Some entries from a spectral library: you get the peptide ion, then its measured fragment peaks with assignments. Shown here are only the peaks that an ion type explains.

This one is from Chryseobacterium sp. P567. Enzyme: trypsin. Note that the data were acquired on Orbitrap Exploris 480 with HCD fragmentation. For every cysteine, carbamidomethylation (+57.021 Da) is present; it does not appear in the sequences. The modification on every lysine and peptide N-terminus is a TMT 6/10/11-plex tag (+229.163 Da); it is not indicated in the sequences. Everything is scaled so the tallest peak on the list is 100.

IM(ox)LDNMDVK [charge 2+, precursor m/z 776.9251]
230.170: 28 = cleaved tag
315.259: 16 = a1
343.255: 10 = b1
376.276: 12 = y1
426.292: 3 = b2-CH4SO
475.344: 22 = y2
490.289: 2 = b2
539.376: 2 = b3-CH4SO
590.370: 4 = y3
654.402: 9 = b4-CH4SO
718.401: 3 = b4
721.412: 2 = y4
744.928: 100 = prec-CH4SO(2+)
767.924: 2 = prec-H2O(2+)
768.440: 2 = b5-CH4SO
835.453: 9 = y5
899.484: 2 = b6-CH4SO
950.480: 4 = y6
1014.511: 13 = b7-CH4SO
1063.570: 3 = y7
1078.510: 5 = b7
1113.582: 3 = b8-CH4SO
1146.601: 9 = y8-CH4SO
P(correct): 99%

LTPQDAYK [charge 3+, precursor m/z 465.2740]
136.076: 36 = imm(Y)
159.076: 4 = internal DA-CO
187.071: 1 = internal DA
226.118: 10 = internal PQ
230.170: 16 = cleaved tag
244.092: 2 = internal QD
270.172: 3 = y2(2+)
315.259: 5 = a1
341.146: 17 = internal PQD
343.254: 23 = b1
359.249: 1 = y1-NH3
376.276: 65 = y1
416.307: 6 = a2
426.291: 10 = b2-H2O
444.302: 100 = b2
539.339: 62 = y2
610.375: 17 = y3
641.417: 2 = a4
669.413: 6 = b4
707.392: 2 = y4-H2O
725.402: 20 = y4
767.414: 7 = b5-NH3
784.439: 24 = b5
836.435: 3 = y5-NH3
838.449: 2 = b6-NH3
855.475: 4 = b6
P(correct): 99%

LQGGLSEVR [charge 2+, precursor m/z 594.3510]
112.087: 5 = imm(R-NH3)
158.092: 14 = y1-NH3
175.119: 57 = y1
199.071: 4 = internal SE-H2O
217.081: 6 = internal SE
230.170: 73 = cleaved tag
257.161: 15 = y2-NH3
274.187: 100 = y2
315.259: 21 = a1
343.254: 34 = b1
443.318: 3 = a2
471.314: 17 = b2
490.260: 3 = y4
528.335: 7 = b3
585.353: 33 = b4
585.839: 4 = prec-NH3(2+)
660.364: 3 = y6
670.444: 9 = a5
698.439: 26 = b5
717.389: 20 = y7
757.476: 4 = a6
767.458: 10 = b6-H2O
785.470: 24 = b6
827.430: 6 = y8-H2O
828.424: 9 = y8-NH3
845.445: 41 = y8
886.518: 15 = a7
896.501: 12 = b7-H2O
914.513: 79 = b7
985.583: 4 = a8
1013.573: 16 = b8
P(correct): 99%

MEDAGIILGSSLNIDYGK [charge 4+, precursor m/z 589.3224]
136.075: 57 = imm(Y)
171.112: 3 = internal GI
173.128: 7 = internal SL-CO
183.112: 6 = internal SL-H2O
199.180: 8 = internal II-CO
200.139: 8 = internal LN-CO
201.123: 6 = internal SL
227.175: 4 = internal II
228.134: 8 = internal LN
229.118: 5 = internal ID
230.170: 22 = cleaved tag
284.196: 3 = internal GII
315.167: 4 = internal SLN
345.176: 4 = internal LGSS
361.210: 4 = b1
376.275: 29 = y1
433.297: 98 = y2
596.359: 60 = y3
605.279: 19 = b3
676.317: 6 = b4
693.379: 7 = y4-H2O
705.343: 4 = a5
711.386: 58 = y4
733.338: 100 = b5
818.426: 20 = a6
824.466: 13 = y5
846.420: 94 = b6
938.513: 11 = y6
959.503: 33 = b7
1072.590: 7 = b8
P(correct): 99%